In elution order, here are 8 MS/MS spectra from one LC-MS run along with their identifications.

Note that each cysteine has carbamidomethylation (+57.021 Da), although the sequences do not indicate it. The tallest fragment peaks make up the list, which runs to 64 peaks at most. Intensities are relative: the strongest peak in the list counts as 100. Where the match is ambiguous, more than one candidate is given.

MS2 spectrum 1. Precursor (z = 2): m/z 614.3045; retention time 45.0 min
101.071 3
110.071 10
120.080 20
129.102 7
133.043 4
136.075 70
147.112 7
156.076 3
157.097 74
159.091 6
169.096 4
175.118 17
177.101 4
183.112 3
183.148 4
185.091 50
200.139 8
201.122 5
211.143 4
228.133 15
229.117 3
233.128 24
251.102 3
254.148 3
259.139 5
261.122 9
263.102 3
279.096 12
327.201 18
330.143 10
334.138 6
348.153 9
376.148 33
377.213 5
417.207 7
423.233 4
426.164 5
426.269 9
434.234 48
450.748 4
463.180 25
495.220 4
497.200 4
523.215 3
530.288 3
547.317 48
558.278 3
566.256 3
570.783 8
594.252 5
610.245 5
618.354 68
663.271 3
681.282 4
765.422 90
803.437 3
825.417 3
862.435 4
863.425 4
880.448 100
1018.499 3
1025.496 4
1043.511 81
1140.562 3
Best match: SPYDFAIGTTR, confident
Modifications: none
Explained intensity: 86%
Order not shown by the fragments: none
Peak assignments:
101.071 3 unassigned
110.071 10 unassigned
120.080 20 immonium F
129.102 7 unassigned
133.043 4 unassigned
136.075 70 immonium Y
147.112 7 unassigned
156.076 3 unassigned
157.097 74 a2+
159.091 6 unassigned
169.096 4 unassigned
175.118 17 y1+
177.101 4 unassigned
183.112 3 unassigned
183.148 4 unassigned
185.091 50 b2+
200.139 8 unassigned
201.122 5 unassigned
211.143 4 unassigned
228.133 15 unassigned
229.117 3 unassigned
233.128 24 PY-CO internal
251.102 3 YD-CO internal
254.148 3 unassigned
259.139 5 y2-NH3+
261.122 9 PY internal
263.102 3 DF internal
279.096 12 YD internal
327.201 18 unassigned
330.143 10 b3-H2O+
334.138 6 DFA internal
348.153 9 b3+
376.148 33 PYD internal
377.213 5 y3+
417.207 7 y4-NH3+
423.233 4 unassigned
426.164 5 YDF internal
426.269 9 unassigned
434.234 48 y4+
450.748 4 unassigned
463.180 25 b4+
495.220 4 unassigned
497.200 4 YDFA internal
523.215 3 PYDF internal
530.288 3 y5-NH3+
547.317 48 y5+
558.278 3 unassigned
566.256 3 unassigned
570.783 8 y10++
594.252 5 PYDFA internal
610.245 5 b5+
618.354 68 y6+
663.271 3 b6-H2O+
681.282 4 b6+
765.422 90 y7+
803.437 3 unassigned
825.417 3 unassigned
862.435 4 y8-H2O+
863.425 4 y8-NH3+
880.448 100 y8+
1018.499 3 unassigned
1025.496 4 y9-H2O+
1043.511 81 y9+
1140.562 3 y10+

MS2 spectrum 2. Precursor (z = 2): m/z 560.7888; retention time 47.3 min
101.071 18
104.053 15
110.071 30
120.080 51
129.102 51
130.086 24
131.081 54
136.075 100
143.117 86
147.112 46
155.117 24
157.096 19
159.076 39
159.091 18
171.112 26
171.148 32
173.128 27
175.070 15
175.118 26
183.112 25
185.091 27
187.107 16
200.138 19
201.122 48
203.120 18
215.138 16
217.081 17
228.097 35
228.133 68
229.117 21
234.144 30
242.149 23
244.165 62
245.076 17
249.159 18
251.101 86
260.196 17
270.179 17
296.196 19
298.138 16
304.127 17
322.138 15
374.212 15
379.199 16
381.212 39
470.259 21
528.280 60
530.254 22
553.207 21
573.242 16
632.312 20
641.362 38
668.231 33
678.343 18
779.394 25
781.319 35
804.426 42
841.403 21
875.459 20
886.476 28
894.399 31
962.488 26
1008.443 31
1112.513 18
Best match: ASSAYIFFSK, confident
Modifications: none
Explained intensity: 35%
Order not shown by the fragments: A1-S2
Peak assignments:
101.071 18 unassigned
104.053 15 unassigned
110.071 30 unassigned
120.080 51 immonium F
129.102 51 y1-H2O+
130.086 24 y1-NH3+
131.081 54 a2+
136.075 100 immonium Y
143.117 86 unassigned
147.112 46 y1+
155.117 24 unassigned
157.096 19 unassigned
159.076 39 b2+
159.091 18 unassigned
171.112 26 unassigned
171.148 32 unassigned
173.128 27 unassigned
175.070 15 unassigned
175.118 26 unassigned
183.112 25 unassigned
185.091 27 unassigned
187.107 16 unassigned
200.138 19 unassigned
201.122 48 unassigned
203.120 18 unassigned
215.138 16 unassigned
217.081 17 unassigned
228.097 35 b3-H2O+
228.133 68 unassigned
229.117 21 unassigned
234.144 30 y2+
242.149 23 unassigned
244.165 62 unassigned
245.076 17 unassigned
249.159 18 unassigned
251.101 86 unassigned
260.196 17 unassigned
270.179 17 unassigned
296.196 19 unassigned
298.138 16 unassigned
304.127 17 SAY-H2O internal
322.138 15 SAY internal
374.212 15 unassigned
379.199 16 unassigned
381.212 39 y3+
470.259 21 unassigned
528.280 60 y4+
530.254 22 unassigned
553.207 21 unassigned
573.242 16 unassigned
632.312 20 unassigned
641.362 38 y5+
668.231 33 unassigned
678.343 18 unassigned
779.394 25 unassigned
781.319 35 unassigned
804.426 42 y6+
841.403 21 unassigned
875.459 20 y7+
886.476 28 unassigned
894.399 31 unassigned
962.488 26 y8+
1008.443 31 unassigned
1112.513 18 unassigned

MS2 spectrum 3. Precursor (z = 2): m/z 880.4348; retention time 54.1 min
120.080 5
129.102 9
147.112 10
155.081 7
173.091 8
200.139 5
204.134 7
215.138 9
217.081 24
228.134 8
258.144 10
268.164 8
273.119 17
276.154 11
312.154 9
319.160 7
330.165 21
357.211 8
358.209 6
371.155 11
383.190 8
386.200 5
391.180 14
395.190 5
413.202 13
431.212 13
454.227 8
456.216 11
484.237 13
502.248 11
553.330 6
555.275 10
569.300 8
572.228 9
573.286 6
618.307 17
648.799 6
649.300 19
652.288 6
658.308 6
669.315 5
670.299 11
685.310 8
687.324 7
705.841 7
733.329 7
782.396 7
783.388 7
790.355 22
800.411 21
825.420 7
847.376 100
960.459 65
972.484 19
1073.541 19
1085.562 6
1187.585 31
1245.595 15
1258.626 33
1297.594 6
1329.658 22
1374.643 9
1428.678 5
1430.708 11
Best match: ASNLECIFQQLHDGK, fairly confident
Modifications: only the fixed ones
Explained intensity: 17%
Order not shown by the fragments: A1-N3
Peak assignments:
120.080 5 immonium F
129.102 9 y1-H2O+
147.112 10 y1+
155.081 7 unassigned
173.091 8 unassigned
200.139 5 unassigned
204.134 7 y2+
215.138 9 unassigned
217.081 24 unassigned
228.134 8 unassigned
258.144 10 unassigned
268.164 8 unassigned
273.119 17 b3+
276.154 11 unassigned
312.154 9 unassigned
319.160 7 y3+
330.165 21 unassigned
357.211 8 unassigned
358.209 6 a4+
371.155 11 unassigned
383.190 8 unassigned
386.200 5 b4+
391.180 14 unassigned
395.190 5 unassigned
413.202 13 unassigned
431.212 13 unassigned
454.227 8 unassigned
456.216 11 y4+
484.237 13 unassigned
502.248 11 unassigned
553.330 6 unassigned
555.275 10 unassigned
569.300 8 y5+
572.228 9 unassigned
573.286 6 unassigned
618.307 17 unassigned
648.799 6 unassigned
649.300 19 unassigned
652.288 6 unassigned
658.308 6 unassigned
669.315 5 unassigned
670.299 11 unassigned
685.310 8 unassigned
687.324 7 unassigned
705.841 7 unassigned
733.329 7 unassigned
782.396 7 unassigned
783.388 7 unassigned
790.355 22 unassigned
800.411 21 unassigned
825.420 7 y7+
847.376 100 unassigned
960.459 65 unassigned
972.484 19 y8+
1073.541 19 unassigned
1085.562 6 y9+
1187.585 31 unassigned
1245.595 15 y10+
1258.626 33 unassigned
1297.594 6 unassigned
1329.658 22 unassigned
1374.643 9 y11+
1428.678 5 unassigned
1430.708 11 unassigned

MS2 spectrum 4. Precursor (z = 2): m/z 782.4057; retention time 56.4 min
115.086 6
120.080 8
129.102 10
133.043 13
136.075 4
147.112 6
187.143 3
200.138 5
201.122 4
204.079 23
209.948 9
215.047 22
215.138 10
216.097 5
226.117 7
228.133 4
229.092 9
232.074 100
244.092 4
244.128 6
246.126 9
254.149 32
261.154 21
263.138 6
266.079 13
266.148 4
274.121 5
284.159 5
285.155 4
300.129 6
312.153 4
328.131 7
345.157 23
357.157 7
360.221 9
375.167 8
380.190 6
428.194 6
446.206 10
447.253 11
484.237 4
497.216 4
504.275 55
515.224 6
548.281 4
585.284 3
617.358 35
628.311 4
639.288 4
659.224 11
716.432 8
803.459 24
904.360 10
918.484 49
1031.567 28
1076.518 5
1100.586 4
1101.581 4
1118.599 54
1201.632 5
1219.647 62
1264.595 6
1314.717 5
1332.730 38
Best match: ACLTSLDSVIGSVNK, confident
Modifications: only the fixed ones
Explained intensity: 75%
Order not shown by the fragments: A1-C2
Peak assignments:
115.086 6 unassigned
120.080 8 unassigned
129.102 10 y1-H2O+
133.043 13 immonium C(cam)
136.075 4 unassigned
147.112 6 y1+
187.143 3 LT-CO internal
200.138 5 unassigned
201.122 4 SL internal
204.079 23 a2+
209.948 9 unassigned
215.047 22 unassigned
215.138 10 LT internal
216.097 5 unassigned
226.117 7 unassigned
228.133 4 unassigned
229.092 9 unassigned
232.074 100 b2+
244.092 4 unassigned
244.128 6 y2-NH3+
246.126 9 CL-CO internal
254.149 32 unassigned
261.154 21 y2+
263.138 6 unassigned
266.079 13 unassigned
266.148 4 unassigned
274.121 5 CL internal
284.159 5 unassigned
285.155 4 unassigned
300.129 6 unassigned
312.153 4 unassigned
328.131 7 unassigned
345.157 23 b3+
357.157 7 CLT-H2O internal
360.221 9 y3+
375.167 8 CLT internal
380.190 6 unassigned
428.194 6 b4-H2O+
446.206 10 b4+
447.253 11 y4+
484.237 4 unassigned
497.216 4 unassigned
504.275 55 y5+
515.224 6 b5-H2O+
548.281 4 unassigned
585.284 3 unassigned
617.358 35 y6+
628.311 4 b6-H2O+
639.288 4 unassigned
659.224 11 unassigned
716.432 8 y7+
803.459 24 y8+
904.360 10 unassigned
918.484 49 y9+
1031.567 28 y10+
1076.518 5 unassigned
1100.586 4 y11-H2O+
1101.581 4 y11-NH3+
1118.599 54 y11+
1201.632 5 y12-H2O+
1219.647 62 y12+
1264.595 6 unassigned
1314.717 5 y13-H2O+
1332.730 38 y13+

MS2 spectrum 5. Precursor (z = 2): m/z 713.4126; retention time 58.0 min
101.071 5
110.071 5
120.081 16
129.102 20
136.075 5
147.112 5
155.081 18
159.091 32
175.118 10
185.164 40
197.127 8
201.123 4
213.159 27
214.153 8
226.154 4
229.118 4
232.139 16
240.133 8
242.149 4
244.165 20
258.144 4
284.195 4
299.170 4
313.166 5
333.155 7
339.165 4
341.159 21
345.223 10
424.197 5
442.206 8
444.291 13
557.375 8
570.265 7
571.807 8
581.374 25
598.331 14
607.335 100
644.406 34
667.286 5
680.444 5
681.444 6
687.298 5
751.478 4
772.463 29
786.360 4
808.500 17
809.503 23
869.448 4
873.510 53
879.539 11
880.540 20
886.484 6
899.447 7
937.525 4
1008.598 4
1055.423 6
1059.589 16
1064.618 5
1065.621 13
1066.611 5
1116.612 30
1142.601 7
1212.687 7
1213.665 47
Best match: IVPGWTQSIVIGR, confident
Modifications: none
Explained intensity: 63%
Order not shown by the fragments: I1-V2
Peak assignments:
101.071 5 immonium Q
110.071 5 unassigned
120.081 16 unassigned
129.102 20 unassigned
136.075 5 unassigned
147.112 5 unassigned
155.081 18 PG internal
159.091 32 immonium W
175.118 10 y1+
185.164 40 a2+
197.127 8 VP internal
201.123 4 SI internal
213.159 27 b2+
214.153 8 unassigned
226.154 4 unassigned
229.118 4 unassigned
232.139 16 y2+
240.133 8 unassigned
242.149 4 unassigned
244.165 20 unassigned
258.144 4 unassigned
284.195 4 unassigned
299.170 4 unassigned
313.166 5 unassigned
333.155 7 unassigned
339.165 4 unassigned
341.159 21 PGW internal
345.223 10 y3+
424.197 5 unassigned
442.206 8 PGWT internal
444.291 13 y4+
557.375 8 y5+
570.265 7 PGWTQ internal
571.807 8 unassigned
581.374 25 unassigned
598.331 14 y11-H2O++
607.335 100 y11++
644.406 34 y6+
667.286 5 unassigned
680.444 5 unassigned
681.444 6 unassigned
687.298 5 unassigned
751.478 4 unassigned
772.463 29 y7+
786.360 4 unassigned
808.500 17 unassigned
809.503 23 unassigned
869.448 4 b8+
873.510 53 y8+
879.539 11 unassigned
880.540 20 unassigned
886.484 6 unassigned
899.447 7 unassigned
937.525 4 unassigned
1008.598 4 unassigned
1055.423 6 unassigned
1059.589 16 y9+
1064.618 5 unassigned
1065.621 13 unassigned
1066.611 5 unassigned
1116.612 30 y10+
1142.601 7 unassigned
1212.687 7 unassigned
1213.665 47 y11+
Probable second peptide in the scan: VLFGQAGAVPPLVR/2 at m/z 712.42, with y5+ 581.37, y6+ 680.44, y7+ 751.48, y8+ 808.50, y9+ 879.54, y11+ 1064.62

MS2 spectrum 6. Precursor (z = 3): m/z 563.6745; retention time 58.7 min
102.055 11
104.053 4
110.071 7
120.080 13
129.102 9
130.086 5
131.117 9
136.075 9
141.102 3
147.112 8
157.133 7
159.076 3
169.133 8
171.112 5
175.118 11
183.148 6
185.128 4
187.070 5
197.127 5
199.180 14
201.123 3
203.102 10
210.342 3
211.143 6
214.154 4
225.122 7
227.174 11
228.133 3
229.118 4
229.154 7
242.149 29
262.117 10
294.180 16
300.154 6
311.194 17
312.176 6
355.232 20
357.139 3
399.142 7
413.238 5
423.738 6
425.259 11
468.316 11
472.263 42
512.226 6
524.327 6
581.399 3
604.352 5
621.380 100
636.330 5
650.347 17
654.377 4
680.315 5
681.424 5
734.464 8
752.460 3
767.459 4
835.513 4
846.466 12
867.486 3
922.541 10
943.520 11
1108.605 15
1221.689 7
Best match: IQLIIGESTIPVIHR, confident
Modifications: none
Explained intensity: 59%
Order not shown by the fragments: I1-Q2, G6-E7
Peak assignments:
102.055 11 immonium E
104.053 4 unassigned
110.071 7 immonium H
120.080 13 unassigned
129.102 9 unassigned
130.086 5 unassigned
131.117 9 unassigned
136.075 9 unassigned
141.102 3 unassigned
147.112 8 unassigned
157.133 7 unassigned
159.076 3 GE-CO internal
169.133 8 PV-CO internal
171.112 5 IG internal
175.118 11 y1+
183.148 6 IP-CO internal
185.128 4 unassigned
187.070 5 GE internal
197.127 5 PV internal
199.180 14 LI-CO internal
201.123 3 unassigned
203.102 10 unassigned
210.342 3 unassigned
211.143 6 IP internal
214.154 4 a2+
225.122 7 b2-NH3+
227.174 11 LI internal
228.133 3 unassigned
229.118 4 unassigned
229.154 7 unassigned
242.149 29 b2+
262.117 10 unassigned
294.180 16 unassigned
300.154 6 IGE internal
311.194 17 y5++
312.176 6 y2+
355.232 20 b3+
357.139 3 unassigned
399.142 7 unassigned
413.238 5 IIGE internal
423.738 6 unassigned
425.259 11 y3+
468.316 11 b4+
472.263 42 unassigned
512.226 6 unassigned
524.327 6 y4+
581.399 3 b5+
604.352 5 y5-NH3+
621.380 100 y5+
636.330 5 unassigned
650.347 17 unassigned
654.377 4 unassigned
680.315 5 unassigned
681.424 5 unassigned
734.464 8 y6+
752.460 3 unassigned
767.459 4 b7+
835.513 4 y7+
846.466 12 unassigned
867.486 3 unassigned
922.541 10 y8+
943.520 11 unassigned
1108.605 15 y10+
1221.689 7 y11+

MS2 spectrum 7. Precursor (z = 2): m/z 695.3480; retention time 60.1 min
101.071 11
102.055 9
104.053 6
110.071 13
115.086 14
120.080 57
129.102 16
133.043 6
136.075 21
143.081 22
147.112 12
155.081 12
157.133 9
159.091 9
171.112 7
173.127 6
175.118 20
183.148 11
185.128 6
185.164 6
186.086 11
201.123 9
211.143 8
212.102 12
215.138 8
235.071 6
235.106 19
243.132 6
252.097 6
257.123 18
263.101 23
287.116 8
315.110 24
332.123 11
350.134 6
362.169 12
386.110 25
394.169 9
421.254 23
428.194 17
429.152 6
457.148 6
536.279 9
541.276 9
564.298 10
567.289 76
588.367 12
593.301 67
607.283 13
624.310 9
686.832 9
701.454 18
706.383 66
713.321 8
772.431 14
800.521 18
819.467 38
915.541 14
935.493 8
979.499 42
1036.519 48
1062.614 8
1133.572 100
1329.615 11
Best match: AANPGCLLGDFVR, confident
Modifications: only the fixed ones
Explained intensity: 68%
Order not shown by the fragments: F11-V12
Peak assignments:
101.071 11 unassigned
102.055 9 unassigned
104.053 6 unassigned
110.071 13 unassigned
115.086 14 a2+
120.080 57 immonium F
129.102 16 unassigned
133.043 6 immonium C(cam)
136.075 21 unassigned
143.081 22 b2+
147.112 12 unassigned
155.081 12 PG internal
157.133 9 unassigned
159.091 9 unassigned
171.112 7 LG internal
173.127 6 unassigned
175.118 20 y1+
183.148 11 unassigned
185.128 6 unassigned
185.164 6 unassigned
186.086 11 AN internal
201.123 9 unassigned
211.143 8 unassigned
212.102 12 NP internal
215.138 8 unassigned
235.071 6 unassigned
235.106 19 DF-CO internal
243.132 6 unassigned
252.097 6 unassigned
257.123 18 b3+
263.101 23 DF internal
287.116 8 unassigned
315.110 24 PGC internal
332.123 11 unassigned
350.134 6 unassigned
362.169 12 DFV internal
386.110 25 unassigned
394.169 9 b5-NH3+
421.254 23 y3+
428.194 17 PGCL internal
429.152 6 NPGC internal
457.148 6 unassigned
536.279 9 y4+
541.276 9 PGCLL internal
564.298 10 unassigned
567.289 76 y10++
588.367 12 unassigned
593.301 67 y5+
607.283 13 unassigned
624.310 9 y11++
686.832 9 precursor-NH3++
701.454 18 unassigned
706.383 66 y6+
713.321 8 unassigned
772.431 14 unassigned
800.521 18 unassigned
819.467 38 y7+
915.541 14 unassigned
935.493 8 unassigned
979.499 42 y8+
1036.519 48 y9+
1062.614 8 unassigned
1133.572 100 y10+
1329.615 11 unassigned

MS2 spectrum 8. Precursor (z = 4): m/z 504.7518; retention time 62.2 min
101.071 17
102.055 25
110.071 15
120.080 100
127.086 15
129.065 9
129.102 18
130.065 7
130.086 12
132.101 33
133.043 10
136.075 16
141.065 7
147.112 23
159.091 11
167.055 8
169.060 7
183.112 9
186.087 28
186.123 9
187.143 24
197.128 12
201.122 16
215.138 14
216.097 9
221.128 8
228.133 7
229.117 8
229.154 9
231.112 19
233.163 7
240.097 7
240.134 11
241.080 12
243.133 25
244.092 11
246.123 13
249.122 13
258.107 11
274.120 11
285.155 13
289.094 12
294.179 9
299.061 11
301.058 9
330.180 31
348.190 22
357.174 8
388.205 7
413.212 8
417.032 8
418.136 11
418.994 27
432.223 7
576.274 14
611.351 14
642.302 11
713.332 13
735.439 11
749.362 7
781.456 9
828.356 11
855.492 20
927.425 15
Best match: ANVFSTLNELVDHYHEK, confident
Modifications: none
Explained intensity: 38%
Order not shown by the fragments: A1-N2, T6-L7, N8-L10, H15-E16
Peak assignments:
101.071 17 unassigned
102.055 25 immonium E
110.071 15 immonium H
120.080 100 immonium F
127.086 15 unassigned
129.065 9 unassigned
129.102 18 y1-H2O+
130.065 7 unassigned
130.086 12 y1-NH3+
132.101 33 unassigned
133.043 10 unassigned
136.075 16 immonium Y
141.065 7 unassigned
147.112 23 y1+
159.091 11 unassigned
167.055 8 unassigned
169.060 7 b2-NH3+
183.112 9 unassigned
186.087 28 b2+
186.123 9 unassigned
187.143 24 unassigned
197.128 12 unassigned
201.122 16 unassigned
215.138 14 unassigned
216.097 9 unassigned
221.128 8 unassigned
228.133 7 unassigned
229.117 8 unassigned
229.154 9 unassigned
231.112 19 unassigned
233.163 7 unassigned
240.097 7 unassigned
240.134 11 unassigned
241.080 12 unassigned
243.133 25 unassigned
244.092 11 unassigned
246.123 13 unassigned
249.122 13 unassigned
258.107 11 unassigned
274.120 11 unassigned
285.155 13 b3+
289.094 12 unassigned
294.179 9 unassigned
299.061 11 unassigned
301.058 9 unassigned
330.180 31 unassigned
348.190 22 unassigned
357.174 8 y5++
388.205 7 unassigned
413.212 8 y3+
417.032 8 unassigned
418.136 11 unassigned
418.994 27 unassigned
432.223 7 b4+
576.274 14 y4+
611.351 14 unassigned
642.302 11 y10++
713.332 13 y5+
735.439 11 unassigned
749.362 7 y12++
781.456 9 unassigned
828.356 11 y6+
855.492 20 unassigned
927.425 15 y7+

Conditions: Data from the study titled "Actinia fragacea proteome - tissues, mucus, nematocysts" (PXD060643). Source organism: Actinia fragacea. Recorded for this sample: extract: SDT buffer protein extract, trypsin digest. Proteolysis was carried out with trypsin. Which instrument? Q Exactive HF.